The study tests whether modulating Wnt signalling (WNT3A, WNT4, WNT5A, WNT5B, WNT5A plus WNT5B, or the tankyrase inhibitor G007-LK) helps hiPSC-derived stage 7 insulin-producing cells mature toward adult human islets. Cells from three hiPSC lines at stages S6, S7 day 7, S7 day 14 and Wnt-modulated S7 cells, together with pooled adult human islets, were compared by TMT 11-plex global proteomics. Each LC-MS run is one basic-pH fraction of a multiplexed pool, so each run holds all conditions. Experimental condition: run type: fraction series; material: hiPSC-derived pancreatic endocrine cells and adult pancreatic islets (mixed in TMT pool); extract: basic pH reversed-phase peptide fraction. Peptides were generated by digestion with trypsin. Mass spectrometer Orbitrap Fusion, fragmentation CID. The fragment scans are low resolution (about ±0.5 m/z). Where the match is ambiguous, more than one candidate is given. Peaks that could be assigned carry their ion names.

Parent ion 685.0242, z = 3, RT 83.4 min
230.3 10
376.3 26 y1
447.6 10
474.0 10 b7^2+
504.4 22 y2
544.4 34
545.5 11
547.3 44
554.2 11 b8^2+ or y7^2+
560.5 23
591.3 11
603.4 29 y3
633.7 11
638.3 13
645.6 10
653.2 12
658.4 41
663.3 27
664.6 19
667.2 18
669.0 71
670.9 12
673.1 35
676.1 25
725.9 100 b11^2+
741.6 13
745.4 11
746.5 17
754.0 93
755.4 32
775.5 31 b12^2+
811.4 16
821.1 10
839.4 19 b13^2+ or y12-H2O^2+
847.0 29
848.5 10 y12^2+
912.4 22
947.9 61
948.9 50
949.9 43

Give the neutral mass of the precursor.
First m/z − 1.00728, then × 3: 2052.051 Da.

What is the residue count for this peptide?
14 residues in total.

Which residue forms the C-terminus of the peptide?
K, that is, lysine.

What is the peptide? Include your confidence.
[TMT6plex]-AGVTC[Carbamidomethyl]EVC[Carbamidomethyl]MNVVQK[TMT6plex] - 99%

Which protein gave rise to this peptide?
Proactivator polypeptide-like 1 (PSAPL1, Q6NUJ1), residues 290 to 303.